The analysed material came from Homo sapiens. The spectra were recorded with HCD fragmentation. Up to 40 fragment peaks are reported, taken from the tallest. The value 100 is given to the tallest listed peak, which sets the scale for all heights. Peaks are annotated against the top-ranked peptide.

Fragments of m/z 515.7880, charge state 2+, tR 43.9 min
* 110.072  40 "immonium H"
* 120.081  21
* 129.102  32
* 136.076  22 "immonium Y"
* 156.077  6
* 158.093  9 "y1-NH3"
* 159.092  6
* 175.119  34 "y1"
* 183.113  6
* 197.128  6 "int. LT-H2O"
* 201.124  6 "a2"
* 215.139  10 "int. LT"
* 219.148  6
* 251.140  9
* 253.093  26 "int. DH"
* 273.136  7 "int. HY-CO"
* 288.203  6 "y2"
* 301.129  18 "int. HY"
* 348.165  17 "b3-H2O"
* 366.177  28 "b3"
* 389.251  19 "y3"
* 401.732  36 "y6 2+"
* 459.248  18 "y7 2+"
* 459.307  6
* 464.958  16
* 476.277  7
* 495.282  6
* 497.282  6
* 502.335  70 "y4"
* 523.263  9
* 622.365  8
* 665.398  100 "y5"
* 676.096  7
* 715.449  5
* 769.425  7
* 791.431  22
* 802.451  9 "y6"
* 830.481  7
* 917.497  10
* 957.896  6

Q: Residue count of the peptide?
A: Length: 8 residues.

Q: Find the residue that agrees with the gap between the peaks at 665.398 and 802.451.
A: A difference of 137.053 is observed; it matches histidine (H), residue mass 137.059.

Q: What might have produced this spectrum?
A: LDHYLTLR
P(correct): 99%
Also possible: none found

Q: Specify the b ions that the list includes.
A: b3.

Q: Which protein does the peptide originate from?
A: Sodium channel modifier 1 (SCNM1, Q9BWG6), residues 190 to 197.

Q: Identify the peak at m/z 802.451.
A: The signal at m/z 802.451 is annotated y6: the last 6 residues (HYLTLR), charge 1+.